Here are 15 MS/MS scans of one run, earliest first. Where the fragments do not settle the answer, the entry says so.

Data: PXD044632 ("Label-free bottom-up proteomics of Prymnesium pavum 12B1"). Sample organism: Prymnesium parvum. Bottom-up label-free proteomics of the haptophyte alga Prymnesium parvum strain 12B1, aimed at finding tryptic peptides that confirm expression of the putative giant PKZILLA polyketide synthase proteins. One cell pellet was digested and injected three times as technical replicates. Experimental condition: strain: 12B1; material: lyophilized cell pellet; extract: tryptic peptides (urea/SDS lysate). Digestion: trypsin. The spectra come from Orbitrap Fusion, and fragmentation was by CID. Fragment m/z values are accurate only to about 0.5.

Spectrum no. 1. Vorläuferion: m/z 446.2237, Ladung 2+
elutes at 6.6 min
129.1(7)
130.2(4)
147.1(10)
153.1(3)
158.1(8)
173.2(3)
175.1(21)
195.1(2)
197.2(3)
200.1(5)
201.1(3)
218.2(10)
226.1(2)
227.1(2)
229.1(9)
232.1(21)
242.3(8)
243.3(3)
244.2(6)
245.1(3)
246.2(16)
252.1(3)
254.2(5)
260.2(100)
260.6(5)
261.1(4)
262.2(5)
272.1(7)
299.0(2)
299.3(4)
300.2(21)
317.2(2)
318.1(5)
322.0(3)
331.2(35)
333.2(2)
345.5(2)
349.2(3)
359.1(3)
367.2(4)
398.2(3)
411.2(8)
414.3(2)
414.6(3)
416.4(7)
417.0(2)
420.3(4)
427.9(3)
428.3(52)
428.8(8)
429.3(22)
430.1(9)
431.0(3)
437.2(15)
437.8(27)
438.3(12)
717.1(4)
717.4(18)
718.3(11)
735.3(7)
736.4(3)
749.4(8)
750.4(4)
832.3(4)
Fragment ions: nothing assigned
Suggested sequence: unassigned

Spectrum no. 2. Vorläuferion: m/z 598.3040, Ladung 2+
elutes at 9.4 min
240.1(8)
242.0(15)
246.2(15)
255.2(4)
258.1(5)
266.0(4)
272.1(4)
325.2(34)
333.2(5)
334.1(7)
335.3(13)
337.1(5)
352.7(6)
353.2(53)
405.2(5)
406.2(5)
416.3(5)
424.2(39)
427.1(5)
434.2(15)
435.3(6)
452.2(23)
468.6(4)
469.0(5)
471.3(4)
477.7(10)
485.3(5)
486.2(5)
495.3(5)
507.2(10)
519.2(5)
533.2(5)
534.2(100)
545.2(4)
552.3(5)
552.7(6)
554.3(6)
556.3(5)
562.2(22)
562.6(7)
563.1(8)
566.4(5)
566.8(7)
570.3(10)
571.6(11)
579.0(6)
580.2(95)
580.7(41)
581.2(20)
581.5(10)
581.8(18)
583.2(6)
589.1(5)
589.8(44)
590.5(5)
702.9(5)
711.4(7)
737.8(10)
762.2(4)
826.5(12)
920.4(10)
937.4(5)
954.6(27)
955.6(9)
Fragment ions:
242.0	b2
258.1	y2-H2O
353.2	b3-NH3
477.7	y8 2+
485.3	b4
566.4	y5-NH3
583.2	y5
711.4	y6
826.5	y7
920.4	b8
937.4	y8-NH3
954.6	y8
955.6	y8 M+1
Suggested sequence: LQQDQHAVEK [more likely than not]

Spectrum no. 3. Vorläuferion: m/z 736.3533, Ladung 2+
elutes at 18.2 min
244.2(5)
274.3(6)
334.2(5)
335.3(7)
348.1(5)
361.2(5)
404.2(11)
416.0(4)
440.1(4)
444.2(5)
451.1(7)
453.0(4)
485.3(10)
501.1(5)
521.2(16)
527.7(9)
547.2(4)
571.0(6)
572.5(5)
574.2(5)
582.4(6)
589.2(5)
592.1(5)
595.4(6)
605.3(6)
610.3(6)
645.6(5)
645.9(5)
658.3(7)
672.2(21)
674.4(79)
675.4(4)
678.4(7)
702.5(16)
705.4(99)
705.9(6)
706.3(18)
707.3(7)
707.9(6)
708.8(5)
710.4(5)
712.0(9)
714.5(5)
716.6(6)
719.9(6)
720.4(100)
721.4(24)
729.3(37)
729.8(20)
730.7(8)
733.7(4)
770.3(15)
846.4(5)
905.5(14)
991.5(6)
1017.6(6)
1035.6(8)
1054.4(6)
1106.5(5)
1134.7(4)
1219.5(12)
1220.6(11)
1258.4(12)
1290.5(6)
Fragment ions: nothing assigned
Suggested sequence: no reliable match

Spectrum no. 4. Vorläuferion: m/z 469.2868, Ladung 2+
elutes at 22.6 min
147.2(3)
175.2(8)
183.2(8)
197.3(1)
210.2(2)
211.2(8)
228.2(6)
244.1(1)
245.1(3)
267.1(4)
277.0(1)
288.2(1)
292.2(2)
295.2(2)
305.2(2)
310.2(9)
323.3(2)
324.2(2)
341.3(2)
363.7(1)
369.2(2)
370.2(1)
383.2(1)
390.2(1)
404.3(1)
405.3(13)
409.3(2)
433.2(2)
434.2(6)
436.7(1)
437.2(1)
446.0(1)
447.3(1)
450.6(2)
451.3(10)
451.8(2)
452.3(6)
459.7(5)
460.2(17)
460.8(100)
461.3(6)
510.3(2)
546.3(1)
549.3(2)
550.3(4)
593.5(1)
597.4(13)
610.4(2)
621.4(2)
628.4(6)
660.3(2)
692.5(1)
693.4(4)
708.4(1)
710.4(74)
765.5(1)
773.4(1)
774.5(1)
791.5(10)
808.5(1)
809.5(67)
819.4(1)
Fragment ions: nothing assigned
Suggested sequence: no peptide assigned

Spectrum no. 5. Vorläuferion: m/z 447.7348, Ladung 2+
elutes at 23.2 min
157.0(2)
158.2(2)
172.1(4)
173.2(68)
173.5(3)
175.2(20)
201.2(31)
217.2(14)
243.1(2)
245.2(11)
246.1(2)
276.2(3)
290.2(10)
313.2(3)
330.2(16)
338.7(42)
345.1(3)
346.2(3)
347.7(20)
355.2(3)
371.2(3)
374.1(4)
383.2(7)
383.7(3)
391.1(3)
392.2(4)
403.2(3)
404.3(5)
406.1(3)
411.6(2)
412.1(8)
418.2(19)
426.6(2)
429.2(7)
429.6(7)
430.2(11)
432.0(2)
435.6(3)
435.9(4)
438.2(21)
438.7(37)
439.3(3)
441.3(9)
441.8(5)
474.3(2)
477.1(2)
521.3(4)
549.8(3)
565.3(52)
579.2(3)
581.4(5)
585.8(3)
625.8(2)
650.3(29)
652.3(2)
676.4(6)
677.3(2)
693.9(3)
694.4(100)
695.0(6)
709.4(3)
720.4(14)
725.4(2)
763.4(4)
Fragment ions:
173.2	a2
175.2	y1
201.2	b2
290.2	y2
330.2	b3
338.7	y5-H2O 2+
347.7	y5 2+
418.2	y3
438.7	precursor-H2O 2+
565.3	y4
676.4	y5-H2O
694.4	y5
720.4	b6
Suggested sequence: SIEFKDR [highly likely]
Modified residues: none
Matched intensity: 63%
Backbone bonds with an ion: 5 of 6
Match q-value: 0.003
Organism: Prymnesium parvum

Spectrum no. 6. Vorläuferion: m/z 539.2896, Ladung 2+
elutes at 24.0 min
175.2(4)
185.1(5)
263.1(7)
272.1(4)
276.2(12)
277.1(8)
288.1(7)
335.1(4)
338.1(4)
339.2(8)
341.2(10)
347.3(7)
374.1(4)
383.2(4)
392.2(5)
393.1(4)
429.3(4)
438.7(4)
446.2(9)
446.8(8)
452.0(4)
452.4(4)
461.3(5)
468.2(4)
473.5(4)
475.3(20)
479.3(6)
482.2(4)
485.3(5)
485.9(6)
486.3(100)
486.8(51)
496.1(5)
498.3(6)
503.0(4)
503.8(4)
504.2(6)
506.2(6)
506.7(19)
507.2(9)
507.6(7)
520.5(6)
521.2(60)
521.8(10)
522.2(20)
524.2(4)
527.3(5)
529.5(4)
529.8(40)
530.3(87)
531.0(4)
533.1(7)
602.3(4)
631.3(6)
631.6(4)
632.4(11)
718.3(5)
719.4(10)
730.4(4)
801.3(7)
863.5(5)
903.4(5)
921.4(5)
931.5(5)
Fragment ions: nothing assigned
Suggested sequence: unassigned

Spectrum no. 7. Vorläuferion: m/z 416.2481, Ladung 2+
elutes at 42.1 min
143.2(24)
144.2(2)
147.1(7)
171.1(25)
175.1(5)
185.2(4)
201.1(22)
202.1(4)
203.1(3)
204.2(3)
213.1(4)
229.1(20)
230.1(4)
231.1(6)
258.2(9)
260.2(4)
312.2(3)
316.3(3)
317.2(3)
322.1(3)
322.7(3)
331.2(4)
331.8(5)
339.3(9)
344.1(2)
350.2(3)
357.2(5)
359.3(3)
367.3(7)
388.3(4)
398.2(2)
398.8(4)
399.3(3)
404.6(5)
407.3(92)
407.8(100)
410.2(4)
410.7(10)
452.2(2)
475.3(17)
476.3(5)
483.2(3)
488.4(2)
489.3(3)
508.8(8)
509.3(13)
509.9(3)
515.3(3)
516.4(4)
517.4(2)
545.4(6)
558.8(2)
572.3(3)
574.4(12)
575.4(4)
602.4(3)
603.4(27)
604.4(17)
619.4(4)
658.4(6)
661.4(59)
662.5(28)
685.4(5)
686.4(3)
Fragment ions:
143.2	a2
147.1	y1
171.1	b2
258.2	b3
260.2	y2
339.3	b4-H2O
357.2	b4
388.3	y3
407.3	precursor-H2O 2+
475.3	y4
476.3	y4 M+1
572.3	b6
574.4	y5
575.4	y5 M+1
661.4	y6
662.5	y6 M+1
685.4	b7
686.4	b7 M+1
Suggested sequence: GLSVSQIK [highly likely]
Modified residues: none
Matched intensity: 47%
Backbone bonds with an ion: 6 of 7
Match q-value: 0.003
Organism: Prymnesium parvum

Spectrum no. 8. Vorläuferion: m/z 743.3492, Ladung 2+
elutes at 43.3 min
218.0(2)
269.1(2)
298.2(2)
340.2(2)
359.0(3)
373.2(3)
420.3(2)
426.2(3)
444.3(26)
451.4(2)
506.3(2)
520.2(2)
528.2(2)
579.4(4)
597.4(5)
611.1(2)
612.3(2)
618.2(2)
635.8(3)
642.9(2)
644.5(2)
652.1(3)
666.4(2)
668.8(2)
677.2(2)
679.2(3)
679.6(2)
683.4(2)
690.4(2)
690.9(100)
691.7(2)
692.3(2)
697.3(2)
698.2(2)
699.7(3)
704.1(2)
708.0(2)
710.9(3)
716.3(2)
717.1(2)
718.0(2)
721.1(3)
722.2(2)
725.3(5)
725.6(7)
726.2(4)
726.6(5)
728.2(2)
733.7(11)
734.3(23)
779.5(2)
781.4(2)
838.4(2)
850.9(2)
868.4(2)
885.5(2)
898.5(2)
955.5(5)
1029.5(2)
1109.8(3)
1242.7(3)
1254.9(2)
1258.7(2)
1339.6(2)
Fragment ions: nothing assigned
Suggested sequence: none found

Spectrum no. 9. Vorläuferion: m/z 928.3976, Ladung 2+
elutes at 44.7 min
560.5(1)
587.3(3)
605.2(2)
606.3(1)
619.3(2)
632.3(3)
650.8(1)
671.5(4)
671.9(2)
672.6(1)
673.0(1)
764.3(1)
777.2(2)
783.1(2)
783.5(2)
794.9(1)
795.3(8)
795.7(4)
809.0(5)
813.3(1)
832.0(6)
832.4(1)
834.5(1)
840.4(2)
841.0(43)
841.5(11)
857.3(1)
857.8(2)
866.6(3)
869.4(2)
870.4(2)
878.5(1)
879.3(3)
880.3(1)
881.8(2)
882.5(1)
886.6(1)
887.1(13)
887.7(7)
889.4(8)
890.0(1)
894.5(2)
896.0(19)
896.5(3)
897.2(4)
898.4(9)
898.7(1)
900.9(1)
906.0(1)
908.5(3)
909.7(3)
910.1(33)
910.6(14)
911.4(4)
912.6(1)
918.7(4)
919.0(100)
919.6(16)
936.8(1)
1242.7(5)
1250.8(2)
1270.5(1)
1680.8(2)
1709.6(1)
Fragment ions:
605.2	b5-H2O
809.0	b7
879.3	b8-NH3
880.3	b8-NH3 M+1
889.4	y8
896.0	b8
919.0	precursor-H2O 2+
Suggested sequence: M(ox)EEC(cam)GSVSADC(cam)AGVLVR [less likely]

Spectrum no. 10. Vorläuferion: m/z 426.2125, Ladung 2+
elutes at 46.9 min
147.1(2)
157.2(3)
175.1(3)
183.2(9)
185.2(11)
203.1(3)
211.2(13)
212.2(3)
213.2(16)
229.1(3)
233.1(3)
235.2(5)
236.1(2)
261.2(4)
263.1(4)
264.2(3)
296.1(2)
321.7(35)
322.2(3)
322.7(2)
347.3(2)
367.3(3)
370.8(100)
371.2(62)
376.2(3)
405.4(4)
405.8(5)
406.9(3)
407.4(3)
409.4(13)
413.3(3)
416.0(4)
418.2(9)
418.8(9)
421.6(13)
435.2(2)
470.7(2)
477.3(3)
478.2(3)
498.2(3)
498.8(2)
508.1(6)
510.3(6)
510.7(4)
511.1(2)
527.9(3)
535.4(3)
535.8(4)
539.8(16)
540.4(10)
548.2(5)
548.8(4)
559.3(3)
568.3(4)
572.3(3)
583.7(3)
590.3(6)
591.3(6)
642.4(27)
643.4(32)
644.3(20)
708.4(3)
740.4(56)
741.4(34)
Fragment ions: nothing assigned
Suggested sequence: unidentified

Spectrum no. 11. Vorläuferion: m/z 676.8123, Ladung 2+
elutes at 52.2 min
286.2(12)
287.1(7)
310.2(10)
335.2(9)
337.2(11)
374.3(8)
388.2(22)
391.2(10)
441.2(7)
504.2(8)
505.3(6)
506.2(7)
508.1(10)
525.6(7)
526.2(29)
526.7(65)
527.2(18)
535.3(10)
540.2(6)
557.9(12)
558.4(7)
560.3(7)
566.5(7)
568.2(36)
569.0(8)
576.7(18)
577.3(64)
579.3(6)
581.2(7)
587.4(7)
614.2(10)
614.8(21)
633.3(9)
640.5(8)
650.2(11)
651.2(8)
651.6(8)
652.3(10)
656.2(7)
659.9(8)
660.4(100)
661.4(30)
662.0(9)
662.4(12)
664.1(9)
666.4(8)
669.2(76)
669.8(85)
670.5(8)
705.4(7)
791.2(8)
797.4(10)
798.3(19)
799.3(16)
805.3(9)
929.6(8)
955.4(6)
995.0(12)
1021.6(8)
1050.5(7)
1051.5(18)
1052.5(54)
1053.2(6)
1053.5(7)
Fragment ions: nothing assigned
Suggested sequence: unknown

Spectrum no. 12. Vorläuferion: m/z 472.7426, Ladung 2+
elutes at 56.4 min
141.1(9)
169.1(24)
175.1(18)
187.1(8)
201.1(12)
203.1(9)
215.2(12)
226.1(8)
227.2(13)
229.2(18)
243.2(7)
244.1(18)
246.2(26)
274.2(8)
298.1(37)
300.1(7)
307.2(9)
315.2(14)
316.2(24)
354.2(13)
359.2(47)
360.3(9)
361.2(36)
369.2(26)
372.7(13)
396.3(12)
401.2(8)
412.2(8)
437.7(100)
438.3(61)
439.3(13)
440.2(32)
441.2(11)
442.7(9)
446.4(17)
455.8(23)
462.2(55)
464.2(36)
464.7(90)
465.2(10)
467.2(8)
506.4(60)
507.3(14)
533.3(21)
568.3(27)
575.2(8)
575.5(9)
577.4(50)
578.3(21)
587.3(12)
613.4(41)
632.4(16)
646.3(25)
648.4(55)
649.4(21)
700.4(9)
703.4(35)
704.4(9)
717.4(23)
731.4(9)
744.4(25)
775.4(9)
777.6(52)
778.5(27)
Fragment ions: nothing assigned
Suggested sequence: unknown

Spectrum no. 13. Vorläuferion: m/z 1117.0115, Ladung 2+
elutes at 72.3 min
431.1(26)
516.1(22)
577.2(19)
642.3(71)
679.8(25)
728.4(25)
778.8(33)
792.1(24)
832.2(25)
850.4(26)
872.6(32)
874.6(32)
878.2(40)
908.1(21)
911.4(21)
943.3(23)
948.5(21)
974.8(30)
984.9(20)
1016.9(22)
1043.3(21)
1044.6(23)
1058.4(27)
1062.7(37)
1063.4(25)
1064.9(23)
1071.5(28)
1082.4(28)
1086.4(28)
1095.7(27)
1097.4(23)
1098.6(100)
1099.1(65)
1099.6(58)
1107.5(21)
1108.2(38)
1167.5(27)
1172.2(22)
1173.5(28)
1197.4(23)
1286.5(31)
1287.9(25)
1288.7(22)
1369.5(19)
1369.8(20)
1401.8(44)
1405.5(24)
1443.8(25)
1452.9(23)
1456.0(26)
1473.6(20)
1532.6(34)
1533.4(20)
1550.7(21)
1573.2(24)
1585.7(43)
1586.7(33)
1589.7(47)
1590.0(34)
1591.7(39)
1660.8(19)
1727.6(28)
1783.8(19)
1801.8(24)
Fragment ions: nothing assigned
Suggested sequence: none found

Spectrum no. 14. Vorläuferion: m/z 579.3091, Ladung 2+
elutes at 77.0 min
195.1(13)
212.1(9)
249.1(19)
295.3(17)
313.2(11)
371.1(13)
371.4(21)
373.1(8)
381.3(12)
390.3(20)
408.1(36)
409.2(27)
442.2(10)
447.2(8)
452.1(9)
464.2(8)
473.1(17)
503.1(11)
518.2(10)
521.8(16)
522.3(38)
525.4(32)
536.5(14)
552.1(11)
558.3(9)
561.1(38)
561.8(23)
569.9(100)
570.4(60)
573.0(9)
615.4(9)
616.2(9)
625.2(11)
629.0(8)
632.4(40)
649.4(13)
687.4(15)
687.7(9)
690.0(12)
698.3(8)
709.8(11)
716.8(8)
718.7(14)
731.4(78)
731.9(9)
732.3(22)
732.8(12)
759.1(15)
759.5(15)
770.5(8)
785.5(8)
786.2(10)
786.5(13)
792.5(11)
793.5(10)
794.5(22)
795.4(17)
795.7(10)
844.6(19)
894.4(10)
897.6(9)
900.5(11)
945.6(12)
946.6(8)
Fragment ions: nothing assigned
Suggested sequence: unknown

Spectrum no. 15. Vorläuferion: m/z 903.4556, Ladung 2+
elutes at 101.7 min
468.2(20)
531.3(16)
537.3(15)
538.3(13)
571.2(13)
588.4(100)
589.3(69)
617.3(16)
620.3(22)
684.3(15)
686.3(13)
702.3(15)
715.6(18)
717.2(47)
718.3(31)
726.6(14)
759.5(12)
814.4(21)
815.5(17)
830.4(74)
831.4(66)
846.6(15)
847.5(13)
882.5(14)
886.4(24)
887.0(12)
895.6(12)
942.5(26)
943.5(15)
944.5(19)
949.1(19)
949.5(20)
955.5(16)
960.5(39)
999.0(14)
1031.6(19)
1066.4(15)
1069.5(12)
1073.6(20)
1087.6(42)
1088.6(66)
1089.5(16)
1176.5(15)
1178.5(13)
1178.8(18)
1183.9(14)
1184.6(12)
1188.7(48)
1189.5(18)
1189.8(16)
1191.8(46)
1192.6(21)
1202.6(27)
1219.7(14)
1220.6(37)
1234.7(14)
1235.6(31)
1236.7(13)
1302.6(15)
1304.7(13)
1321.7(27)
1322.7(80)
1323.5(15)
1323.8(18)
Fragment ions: nothing assigned
Suggested sequence: no peptide assigned